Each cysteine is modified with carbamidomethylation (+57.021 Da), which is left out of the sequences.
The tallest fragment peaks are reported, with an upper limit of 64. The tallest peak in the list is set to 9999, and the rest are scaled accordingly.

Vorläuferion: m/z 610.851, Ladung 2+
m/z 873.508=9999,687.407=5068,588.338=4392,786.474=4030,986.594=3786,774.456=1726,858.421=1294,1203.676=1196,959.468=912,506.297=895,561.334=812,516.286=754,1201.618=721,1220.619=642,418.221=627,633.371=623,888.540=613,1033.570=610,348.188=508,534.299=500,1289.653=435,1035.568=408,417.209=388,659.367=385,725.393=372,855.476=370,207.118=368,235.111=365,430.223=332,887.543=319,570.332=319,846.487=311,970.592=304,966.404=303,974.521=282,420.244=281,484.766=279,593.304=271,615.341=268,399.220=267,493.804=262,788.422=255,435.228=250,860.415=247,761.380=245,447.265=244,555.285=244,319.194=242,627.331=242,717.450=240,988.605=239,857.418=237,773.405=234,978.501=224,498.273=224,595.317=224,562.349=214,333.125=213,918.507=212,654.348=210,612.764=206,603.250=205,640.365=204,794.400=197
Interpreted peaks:
y3	319.194
y4	420.244
y6	588.338
y7	687.407
y8	786.474
y9	873.508
y10	986.594
y10++	493.804
b2	235.111
b3	348.188
b4	435.228
b5	534.299
b6	633.371
y6-H2O	570.332
b4-H2O	417.209
b5-H2O	516.286
b6-H2O	615.341
a5	506.297
internal-FLSV	447.265
Rank 1: SFLSVVPATATK
ID confidence: 99%
Modified residues: none | Chemical formula: C56H93N13O17 | Calculated monoisotopic mass: 1219.6812 Da | Explained intensity: 64% | Residues whose order the peaks leave open: S1-F2, P7-A8, A10-K12

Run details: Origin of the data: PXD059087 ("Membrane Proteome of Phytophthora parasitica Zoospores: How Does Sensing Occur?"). Sample from Phytophthora nicotianae. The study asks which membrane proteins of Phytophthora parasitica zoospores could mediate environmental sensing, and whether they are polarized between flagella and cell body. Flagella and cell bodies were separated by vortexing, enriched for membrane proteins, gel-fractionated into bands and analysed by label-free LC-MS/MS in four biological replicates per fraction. Digestion was done with trypsin. Measured on timsTOF Pro.